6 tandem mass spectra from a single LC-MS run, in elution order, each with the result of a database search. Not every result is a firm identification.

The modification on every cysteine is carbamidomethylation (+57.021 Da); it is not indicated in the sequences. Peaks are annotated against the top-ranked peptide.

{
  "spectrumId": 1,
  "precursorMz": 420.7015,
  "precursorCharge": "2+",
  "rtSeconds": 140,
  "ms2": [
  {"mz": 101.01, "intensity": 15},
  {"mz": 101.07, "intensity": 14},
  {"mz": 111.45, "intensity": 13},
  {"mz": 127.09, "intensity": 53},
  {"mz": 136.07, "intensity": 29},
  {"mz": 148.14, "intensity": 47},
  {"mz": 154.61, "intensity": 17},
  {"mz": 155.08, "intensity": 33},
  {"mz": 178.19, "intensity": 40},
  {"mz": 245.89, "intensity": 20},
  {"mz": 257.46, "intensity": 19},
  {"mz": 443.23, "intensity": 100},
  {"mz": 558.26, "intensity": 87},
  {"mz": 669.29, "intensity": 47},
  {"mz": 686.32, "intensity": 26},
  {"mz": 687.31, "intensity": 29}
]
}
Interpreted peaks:
443.23  y5
558.26  y6 +D
686.32  y7 +Q
155.08  b2 +GP
669.29  y7-NH3
127.09  a2
101.07  Imm-Q
Best hit: GPQDGGPGR (prob. 85%)

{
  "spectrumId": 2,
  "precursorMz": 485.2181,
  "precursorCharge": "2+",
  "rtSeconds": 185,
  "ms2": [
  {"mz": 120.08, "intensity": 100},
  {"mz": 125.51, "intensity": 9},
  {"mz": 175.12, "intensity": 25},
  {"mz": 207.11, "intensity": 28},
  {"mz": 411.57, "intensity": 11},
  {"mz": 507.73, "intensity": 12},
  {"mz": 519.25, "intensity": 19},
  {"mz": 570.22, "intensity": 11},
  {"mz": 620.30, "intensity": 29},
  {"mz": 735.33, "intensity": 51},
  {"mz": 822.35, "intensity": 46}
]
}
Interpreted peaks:
175.12  y1 +R
519.25  y4 +TQD
620.30  y5 +T
735.33  y6 +D
822.35  y7 +S
207.11  a2
120.08  Imm-F
Best hit: FSDTTQDR (prob. 95%)

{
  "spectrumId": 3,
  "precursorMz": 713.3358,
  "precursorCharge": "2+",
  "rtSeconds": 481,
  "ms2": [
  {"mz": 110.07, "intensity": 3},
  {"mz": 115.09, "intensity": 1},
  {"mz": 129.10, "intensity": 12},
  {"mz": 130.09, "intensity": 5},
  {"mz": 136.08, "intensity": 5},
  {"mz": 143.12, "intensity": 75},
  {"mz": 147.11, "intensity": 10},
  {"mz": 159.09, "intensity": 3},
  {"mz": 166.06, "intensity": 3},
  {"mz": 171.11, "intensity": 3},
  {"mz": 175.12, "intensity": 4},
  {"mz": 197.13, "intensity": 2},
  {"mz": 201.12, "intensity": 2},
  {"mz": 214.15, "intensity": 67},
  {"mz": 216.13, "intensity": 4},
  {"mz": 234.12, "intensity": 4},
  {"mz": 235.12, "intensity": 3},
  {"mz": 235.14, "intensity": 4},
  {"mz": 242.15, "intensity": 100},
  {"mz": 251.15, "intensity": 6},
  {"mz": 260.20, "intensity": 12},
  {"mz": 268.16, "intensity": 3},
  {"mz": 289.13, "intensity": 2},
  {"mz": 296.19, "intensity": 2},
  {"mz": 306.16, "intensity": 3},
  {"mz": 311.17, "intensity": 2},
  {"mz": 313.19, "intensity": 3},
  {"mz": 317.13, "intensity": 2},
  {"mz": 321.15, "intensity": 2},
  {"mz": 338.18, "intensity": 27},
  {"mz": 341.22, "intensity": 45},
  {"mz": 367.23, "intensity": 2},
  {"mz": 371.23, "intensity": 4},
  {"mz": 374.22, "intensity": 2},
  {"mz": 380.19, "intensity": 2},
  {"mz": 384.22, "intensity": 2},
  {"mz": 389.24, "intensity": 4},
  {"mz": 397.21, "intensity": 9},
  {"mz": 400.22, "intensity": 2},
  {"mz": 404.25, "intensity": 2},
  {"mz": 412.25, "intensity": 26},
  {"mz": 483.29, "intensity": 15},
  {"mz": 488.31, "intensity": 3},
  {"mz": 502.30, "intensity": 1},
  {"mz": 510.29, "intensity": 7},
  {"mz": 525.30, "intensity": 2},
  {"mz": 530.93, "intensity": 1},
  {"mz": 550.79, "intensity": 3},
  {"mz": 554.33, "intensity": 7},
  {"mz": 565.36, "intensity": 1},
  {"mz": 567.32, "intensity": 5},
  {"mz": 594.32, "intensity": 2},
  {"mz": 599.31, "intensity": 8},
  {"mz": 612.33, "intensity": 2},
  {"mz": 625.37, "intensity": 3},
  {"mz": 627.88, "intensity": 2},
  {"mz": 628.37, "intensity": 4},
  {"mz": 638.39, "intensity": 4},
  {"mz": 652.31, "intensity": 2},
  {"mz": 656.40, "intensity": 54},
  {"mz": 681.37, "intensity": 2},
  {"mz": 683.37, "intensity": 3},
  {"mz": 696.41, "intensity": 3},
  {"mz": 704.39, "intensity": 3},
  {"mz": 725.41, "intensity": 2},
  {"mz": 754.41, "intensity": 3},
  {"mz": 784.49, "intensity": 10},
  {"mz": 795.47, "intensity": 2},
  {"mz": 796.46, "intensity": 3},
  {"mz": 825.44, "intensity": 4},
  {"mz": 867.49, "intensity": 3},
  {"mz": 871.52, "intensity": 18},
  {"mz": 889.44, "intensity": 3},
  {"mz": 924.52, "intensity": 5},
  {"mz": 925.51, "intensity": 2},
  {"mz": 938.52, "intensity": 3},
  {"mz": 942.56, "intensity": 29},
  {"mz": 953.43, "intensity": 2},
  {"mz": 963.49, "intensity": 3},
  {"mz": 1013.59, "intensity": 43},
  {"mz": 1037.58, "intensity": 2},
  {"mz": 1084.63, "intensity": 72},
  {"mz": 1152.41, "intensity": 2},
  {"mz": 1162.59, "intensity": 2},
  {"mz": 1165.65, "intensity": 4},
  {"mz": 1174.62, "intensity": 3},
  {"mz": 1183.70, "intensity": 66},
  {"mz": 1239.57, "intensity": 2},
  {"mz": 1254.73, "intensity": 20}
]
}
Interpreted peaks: no assignments
Best hit: no confident match

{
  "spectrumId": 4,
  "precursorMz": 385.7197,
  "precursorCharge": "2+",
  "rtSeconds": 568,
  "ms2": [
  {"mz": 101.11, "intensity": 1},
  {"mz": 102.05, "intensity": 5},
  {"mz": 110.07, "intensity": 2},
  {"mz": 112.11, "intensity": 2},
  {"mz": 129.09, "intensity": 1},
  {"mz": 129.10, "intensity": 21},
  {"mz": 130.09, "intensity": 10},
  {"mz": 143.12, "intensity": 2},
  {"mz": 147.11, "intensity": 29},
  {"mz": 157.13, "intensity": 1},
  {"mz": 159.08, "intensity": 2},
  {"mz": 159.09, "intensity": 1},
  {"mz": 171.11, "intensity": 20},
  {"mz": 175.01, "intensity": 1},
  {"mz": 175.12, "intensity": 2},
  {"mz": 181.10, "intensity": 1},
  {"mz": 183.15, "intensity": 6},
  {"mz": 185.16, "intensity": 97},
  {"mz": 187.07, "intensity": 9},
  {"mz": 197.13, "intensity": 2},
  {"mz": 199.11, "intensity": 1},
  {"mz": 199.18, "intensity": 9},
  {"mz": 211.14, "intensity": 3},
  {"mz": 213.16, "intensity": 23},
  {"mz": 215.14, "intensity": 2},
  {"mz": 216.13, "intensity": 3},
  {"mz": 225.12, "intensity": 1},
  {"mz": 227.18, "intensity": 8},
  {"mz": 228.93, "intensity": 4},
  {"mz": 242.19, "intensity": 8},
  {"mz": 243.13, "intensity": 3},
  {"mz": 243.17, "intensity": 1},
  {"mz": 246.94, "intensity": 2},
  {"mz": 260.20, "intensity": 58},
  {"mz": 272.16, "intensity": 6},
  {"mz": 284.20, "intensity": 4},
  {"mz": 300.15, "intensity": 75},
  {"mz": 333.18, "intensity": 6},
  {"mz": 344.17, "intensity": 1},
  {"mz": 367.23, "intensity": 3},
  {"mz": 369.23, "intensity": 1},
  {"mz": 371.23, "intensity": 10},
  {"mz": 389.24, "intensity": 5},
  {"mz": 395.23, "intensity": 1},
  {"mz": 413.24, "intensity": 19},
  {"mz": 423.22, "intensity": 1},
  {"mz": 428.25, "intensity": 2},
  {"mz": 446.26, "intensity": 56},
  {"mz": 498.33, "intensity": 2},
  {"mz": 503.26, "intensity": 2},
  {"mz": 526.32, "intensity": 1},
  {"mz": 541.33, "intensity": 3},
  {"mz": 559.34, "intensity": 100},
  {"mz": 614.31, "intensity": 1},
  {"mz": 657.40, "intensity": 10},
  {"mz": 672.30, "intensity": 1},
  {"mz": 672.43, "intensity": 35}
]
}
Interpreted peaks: no assignments
Best hit: no peptide assigned

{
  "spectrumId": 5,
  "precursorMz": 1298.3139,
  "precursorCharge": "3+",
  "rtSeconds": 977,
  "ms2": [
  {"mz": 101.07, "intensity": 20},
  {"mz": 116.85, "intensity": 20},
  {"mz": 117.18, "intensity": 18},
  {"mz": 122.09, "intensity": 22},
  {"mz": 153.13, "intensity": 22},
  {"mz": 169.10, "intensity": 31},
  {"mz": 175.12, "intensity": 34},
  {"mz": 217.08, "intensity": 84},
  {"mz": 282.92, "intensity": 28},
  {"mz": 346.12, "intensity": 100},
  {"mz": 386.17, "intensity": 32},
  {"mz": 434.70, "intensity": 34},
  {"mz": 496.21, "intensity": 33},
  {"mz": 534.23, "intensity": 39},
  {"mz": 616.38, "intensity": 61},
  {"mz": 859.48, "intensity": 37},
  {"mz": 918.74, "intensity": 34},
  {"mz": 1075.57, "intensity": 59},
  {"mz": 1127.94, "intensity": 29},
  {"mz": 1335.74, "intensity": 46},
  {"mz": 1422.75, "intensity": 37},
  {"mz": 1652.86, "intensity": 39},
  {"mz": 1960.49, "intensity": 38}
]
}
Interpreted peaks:
175.12  y1 +R
616.38  y5
859.48  y7 +KD
1075.57  y9 +SE
1335.74  y11 +FL
1422.75  y12 +S
217.08  b2 +SE
346.12  b3 +E
386.17  int. QQE
101.07  Imm-Q
Best hit: SEEMQTVQQEQLLQETQALQQSFLSEKDSLLQR (prob. 90%)

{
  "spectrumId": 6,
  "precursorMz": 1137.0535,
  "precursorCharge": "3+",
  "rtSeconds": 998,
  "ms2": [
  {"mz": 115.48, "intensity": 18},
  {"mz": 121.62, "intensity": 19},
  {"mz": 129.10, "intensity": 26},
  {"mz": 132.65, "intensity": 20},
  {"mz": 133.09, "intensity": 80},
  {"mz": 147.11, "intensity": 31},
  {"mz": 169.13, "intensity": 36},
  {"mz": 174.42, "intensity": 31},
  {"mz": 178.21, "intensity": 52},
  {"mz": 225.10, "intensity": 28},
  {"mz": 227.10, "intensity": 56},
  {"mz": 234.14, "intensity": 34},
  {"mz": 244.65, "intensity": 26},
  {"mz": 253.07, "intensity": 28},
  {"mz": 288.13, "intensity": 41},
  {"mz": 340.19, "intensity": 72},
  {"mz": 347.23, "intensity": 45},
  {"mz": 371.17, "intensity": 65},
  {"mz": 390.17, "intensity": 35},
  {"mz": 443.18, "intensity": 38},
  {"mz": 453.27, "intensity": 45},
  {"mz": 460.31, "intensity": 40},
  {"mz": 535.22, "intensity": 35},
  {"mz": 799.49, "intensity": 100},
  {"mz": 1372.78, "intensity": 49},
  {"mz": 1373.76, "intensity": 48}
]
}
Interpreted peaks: no assignments
Best hit: unidentified

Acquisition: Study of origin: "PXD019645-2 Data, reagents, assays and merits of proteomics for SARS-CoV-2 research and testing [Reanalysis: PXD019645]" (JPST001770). The study provides deep-scale proteomes of cell lines used in SARS-CoV-2 research (Calu-3, Caco-2, ACE2-transfected A549 and Vero E6) and follows proteome changes in Vero E6 cells on viral infection. It also builds spectral libraries for DIA and PRM assays of SARS-CoV-2 proteins. Digest: trypsin. Analysis was carried out on Orbitrap Fusion Lumos.